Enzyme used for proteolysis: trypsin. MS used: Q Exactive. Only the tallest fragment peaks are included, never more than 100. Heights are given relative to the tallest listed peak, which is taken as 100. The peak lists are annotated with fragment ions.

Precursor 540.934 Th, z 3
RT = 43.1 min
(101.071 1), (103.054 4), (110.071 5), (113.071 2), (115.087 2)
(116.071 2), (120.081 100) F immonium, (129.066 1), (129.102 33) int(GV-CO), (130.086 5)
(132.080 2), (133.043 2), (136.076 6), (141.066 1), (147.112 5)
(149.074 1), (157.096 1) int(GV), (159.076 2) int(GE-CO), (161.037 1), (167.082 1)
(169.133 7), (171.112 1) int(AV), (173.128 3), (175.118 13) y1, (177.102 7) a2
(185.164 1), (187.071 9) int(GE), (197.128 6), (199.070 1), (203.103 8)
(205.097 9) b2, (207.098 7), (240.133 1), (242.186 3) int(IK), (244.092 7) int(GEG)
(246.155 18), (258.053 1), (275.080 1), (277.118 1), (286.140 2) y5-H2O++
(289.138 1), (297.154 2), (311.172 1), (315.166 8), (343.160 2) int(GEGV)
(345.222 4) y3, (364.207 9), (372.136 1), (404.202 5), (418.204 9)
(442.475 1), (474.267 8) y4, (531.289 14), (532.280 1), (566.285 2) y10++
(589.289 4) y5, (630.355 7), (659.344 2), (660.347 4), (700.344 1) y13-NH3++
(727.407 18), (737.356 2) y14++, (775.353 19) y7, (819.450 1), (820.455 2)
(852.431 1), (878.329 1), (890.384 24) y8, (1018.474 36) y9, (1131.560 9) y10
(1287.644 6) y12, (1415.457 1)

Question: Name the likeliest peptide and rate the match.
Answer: FGEGVIKDGEDEAVR
How sure: confident, 99%

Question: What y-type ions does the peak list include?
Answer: y1, y3, y4, y5, y7, y8, y9, y10, y12 and y14.

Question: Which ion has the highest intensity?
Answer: At m/z 120.081: F immonium, corresponding to the immonium ion of phenylalanine.

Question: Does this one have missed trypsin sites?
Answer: Number missed: 1, directly after K7.